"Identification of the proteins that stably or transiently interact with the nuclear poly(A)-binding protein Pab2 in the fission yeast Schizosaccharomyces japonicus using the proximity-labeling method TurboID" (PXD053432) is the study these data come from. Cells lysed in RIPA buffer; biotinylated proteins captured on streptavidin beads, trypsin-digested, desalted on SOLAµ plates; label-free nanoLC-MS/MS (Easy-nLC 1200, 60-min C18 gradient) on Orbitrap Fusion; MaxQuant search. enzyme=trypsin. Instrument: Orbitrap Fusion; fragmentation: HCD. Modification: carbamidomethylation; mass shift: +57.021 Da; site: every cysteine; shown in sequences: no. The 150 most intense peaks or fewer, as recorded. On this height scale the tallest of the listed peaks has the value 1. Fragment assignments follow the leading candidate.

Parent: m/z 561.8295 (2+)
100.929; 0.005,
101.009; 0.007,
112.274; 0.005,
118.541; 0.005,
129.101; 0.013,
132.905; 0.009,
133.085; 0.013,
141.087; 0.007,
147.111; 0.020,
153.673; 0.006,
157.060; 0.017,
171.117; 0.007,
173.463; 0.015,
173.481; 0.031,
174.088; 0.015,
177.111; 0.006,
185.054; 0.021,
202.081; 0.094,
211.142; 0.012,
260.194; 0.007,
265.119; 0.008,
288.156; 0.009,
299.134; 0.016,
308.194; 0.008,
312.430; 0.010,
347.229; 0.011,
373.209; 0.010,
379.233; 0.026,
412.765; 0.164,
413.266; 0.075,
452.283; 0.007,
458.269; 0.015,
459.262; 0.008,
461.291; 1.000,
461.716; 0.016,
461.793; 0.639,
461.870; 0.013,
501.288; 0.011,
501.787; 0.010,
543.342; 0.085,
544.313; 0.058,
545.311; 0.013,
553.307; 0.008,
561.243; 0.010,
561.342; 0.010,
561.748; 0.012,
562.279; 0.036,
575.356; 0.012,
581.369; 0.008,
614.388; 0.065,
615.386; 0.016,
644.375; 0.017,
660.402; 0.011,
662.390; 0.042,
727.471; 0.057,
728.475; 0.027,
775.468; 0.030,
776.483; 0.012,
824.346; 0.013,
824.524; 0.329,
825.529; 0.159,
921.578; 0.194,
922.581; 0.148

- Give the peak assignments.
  [(129.101, "y1-H2O"), (147.111, "y1"), (174.088, "a2"), (185.054, "b2-NH3"), (202.081, "b2"), (211.142, "int(PL)"), (260.194, "y2"), (299.134, "b3"), (308.194, "int(PPL)"), (347.229, "y3"), (379.233, "int(PPLA)"), (412.765, "y8 2+"), (413.266, "y8 2+ iso1"), (452.283, "y9-H2O 2+"), (461.291, "y9 2+"), (461.793, "y9 2+ iso1"), (543.342, "y5"), (553.307, "p-NH3 2+"), (575.356, "int(PPLAPV)"), (614.388, "y6"), (615.386, "y6 iso1"), (727.471, "y7"), (728.475, "y7 iso1"), (824.524, "y8"), (825.529, "y8 iso1"), (921.578, "y9"), (922.581, "y9 iso1")]

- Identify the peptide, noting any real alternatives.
  SNPPLAPVSIK
Posterior probability: 0.99

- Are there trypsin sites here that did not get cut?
  No missed cleavages.

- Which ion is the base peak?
  m/z 461.291 is y9 2+: the last 9 residues (PPLAPVSIK), charge 2+.

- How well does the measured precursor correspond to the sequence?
  The calculated m/z is 561.8295, so the error is 0.0 ppm.